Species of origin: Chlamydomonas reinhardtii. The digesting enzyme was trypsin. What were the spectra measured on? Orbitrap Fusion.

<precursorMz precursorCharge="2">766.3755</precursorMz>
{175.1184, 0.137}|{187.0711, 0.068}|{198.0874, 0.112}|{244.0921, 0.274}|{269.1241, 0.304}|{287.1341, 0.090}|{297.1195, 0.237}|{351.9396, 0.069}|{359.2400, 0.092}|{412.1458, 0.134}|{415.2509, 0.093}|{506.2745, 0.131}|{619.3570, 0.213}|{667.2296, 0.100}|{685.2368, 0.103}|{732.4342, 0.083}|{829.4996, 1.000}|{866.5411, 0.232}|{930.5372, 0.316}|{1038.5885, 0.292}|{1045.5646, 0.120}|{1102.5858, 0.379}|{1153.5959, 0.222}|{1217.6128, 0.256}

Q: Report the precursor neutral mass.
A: 1530.736 Da. Working: subtract the proton mass 1.00728 from the m/z, then multiply by 2.

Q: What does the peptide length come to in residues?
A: 15 residues in total.

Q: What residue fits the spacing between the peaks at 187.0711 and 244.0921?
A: The match is glycine (G): gap 57.0210, residue mass 57.0215.

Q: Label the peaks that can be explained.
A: y(1)+ 175.1184 | b(2)+ 187.0711 | b(3)+ 244.0921 | b(4)-H2O+ 297.1195 | y(3)+ 359.2400 | b(5)-H2O+ 412.1458 | y(7)++ 415.2509 | y(4)+ 506.2745 | y(5)+ 619.3570 | b(8)-H2O+ 685.2368 | y(6)+ 732.4342 | y(7)+ 829.4996 | y(8)-CH4SO+ 866.5411 | y(8)+ 930.5372 | y(10)-CH4SO+ 1038.5885 | y(9)+ 1045.5646 | y(10)+ 1102.5858 | y(11)+ 1217.6128

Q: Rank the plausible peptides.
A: EGGADGDTPLLM(ox)IAR - secure